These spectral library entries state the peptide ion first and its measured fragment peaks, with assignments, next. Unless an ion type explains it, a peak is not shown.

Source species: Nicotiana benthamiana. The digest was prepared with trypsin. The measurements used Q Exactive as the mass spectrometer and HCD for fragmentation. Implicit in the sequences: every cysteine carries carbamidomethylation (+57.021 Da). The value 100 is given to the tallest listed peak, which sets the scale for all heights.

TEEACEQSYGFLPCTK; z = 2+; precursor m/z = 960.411
```text
1560.686, 5% <y13>
1489.643, 11% <y12>
1329.622, 8% <y11>
1284.493, 2% <b11-H2O>
1200.572, 8% <y10>
1183.548, 6% <y10-NH3>
1072.511, 18% <y9>
985.474, 12% <y8>
935.337, 3% <b8>
845.365, 3% <y14^2>
822.420, 15% <y7>
765.398, 5% <y6>
720.250, 4% <b6>
618.329, 16% <y5>
573.197, 2% <b5-H2O>
505.243, 100% <y4>
489.172, 3% <int ACEQ>
487.233, 3% <y4-H2O>
431.176, 6% <b4>
418.138, 4% <int CEQ>
413.164, 2% <b4-H2O>
408.189, 6% <y3>
360.140, 14% <b3>
359.138, 4% <int PCT>
342.127, 3% <b3-H2O>
290.079, 4% <int CE>
258.090, 5% <int PC>
248.160, 5% <y2>
232.074, 3% <int AC>
231.097, 21% <b2>
213.086, 3% <b2-H2O>
203.102, 10% <a2>
201.086, 2% <int EA>
```
Reliability: firm

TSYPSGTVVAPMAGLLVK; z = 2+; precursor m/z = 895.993
```text
1439.824, 42% <y15>
1342.775, 27% <y14>
1255.741, 24% <y13>
1198.717, 10% <y12>
1097.676, 42% <y11>
998.605, 98% <y10>
899.538, 82% <y9>
828.500, 100% <y8>
802.455, 16% <y16^2 M+1>
801.953, 13% <y16^2>
720.419, 39% <y15^2>
711.411, 17% <y15-H2O^2>
600.406, 7% <y6>
583.328, 12% <int PMAGLL>
541.297, 22% <int PSGTVV>
529.369, 10% <y5>
470.242, 9% <int PMAGL>
442.229, 23% <int PSGTV>
359.266, 9% <y3>
343.160, 24% <int PSGT>
334.138, 25% <b3-H2O>
261.123, 6% <int YP>
246.181, 10% <y2>
242.113, 10% <int PSG>
224.102, 9% <int PSG-H2O>
189.087, 7% <b2>
185.092, 12% <int PS>
```
Reliability: firm

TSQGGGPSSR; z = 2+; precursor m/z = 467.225
```text
560.278, 100% <y6>
543.254, 2% <y6-NH3>
503.256, 22% <y5>
488.218, 2% <b6>
446.237, 4% <y4>
431.194, 2% <b5>
403.196, 2% <a5>
374.172, 5% <b4>
189.087, 4% <b2>
186.088, 2% <int QG>
175.119, 8% <y1>
161.092, 2% <a2>
158.092, 3% <y1-NH3>
```
Reliability: good
Lower-ranked matches: TSGQGGPSSR (speculative)

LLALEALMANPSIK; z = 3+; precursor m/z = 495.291
```text
1073.553, 8% <y10>
944.517, 13% <y9>
873.482, 9% <y8>
760.400, 86% <y7>
724.462, 10% <b7>
629.360, 100% <y6>
611.376, 45% <b6>
583.378, 15% <a6>
558.321, 30% <y5>
540.331, 10% <b5>
512.346, 6% <a5>
444.281, 77% <y4>
427.254, 15% <y4-NH3>
426.271, 11% <y4-H2O>
411.295, 10% <b4>
385.208, 28% <int ALEA>
370.171, 7% <int ANPS>
347.227, 11% <y3>
317.125, 6% <int MAN>
314.171, 26% <int ALE>
298.211, 30% <b3>
260.196, 13% <y2>
243.133, 13% <int LE>
227.175, 27% <b2>
215.138, 7% <int LE-CO>
203.085, 6% <int MA>
201.086, 10% <int EA>
199.181, 33% <a2>
185.128, 30% <int LA>
185.092, 8% <int PS>
167.080, 8% <int PS-H2O>
157.133, 30% <int LA-CO>
```
Reliability: firm

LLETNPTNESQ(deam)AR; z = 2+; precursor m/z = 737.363
```text
1360.642, 2% <y12>
1247.548, 26% <y11>
1230.531, 4% <y11-NH3>
1229.544, 3% <y11-H2O>
1118.507, 30% <y10>
1017.458, 24% <y9>
1000.432, 2% <y9-NH3>
903.414, 100% <y8>
886.390, 4% <y8-NH3>
885.411, 5% <y8-H2O>
806.366, 7% <y7>
728.853, 3% <precursor-NH3^2>
728.361, 2% <precursor-H2O^2>
705.310, 7% <y6>
672.304, 2% <y12-NH3^2>
671.814, 2% <y12-H2O^2>
591.270, 4% <y5>
571.308, 2% <b5>
554.287, 3% <b5-NH3>
553.298, 2% <b5-H2O>
543.313, 2% <a5>
509.235, 4% <y9^2>
462.229, 6% <y4>
458.222, 2% <int LETN>
457.269, 2% <b4>
452.211, 9% <y8^2>
443.701, 1% <y8-NH3^2>
439.254, 3% <b4-H2O>
375.196, 2% <y3>
356.217, 8% <b3>
345.139, 3% <int ETN>
344.181, 2% <int LET>
328.223, 1% <a3>
327.128, 4% <int ETN-H2O>
326.172, 3% <int LET-H2O>
246.156, 6% <y2>
243.134, 5% <int LE>
231.098, 1% <int ET>
227.175, 25% <b2>
216.097, 4% <int TN>
215.139, 1% <int LE-CO>
213.086, 4% <int ET-H2O>
199.180, 32% <a2>
175.118, 5% <y1>
```
Reliability: firm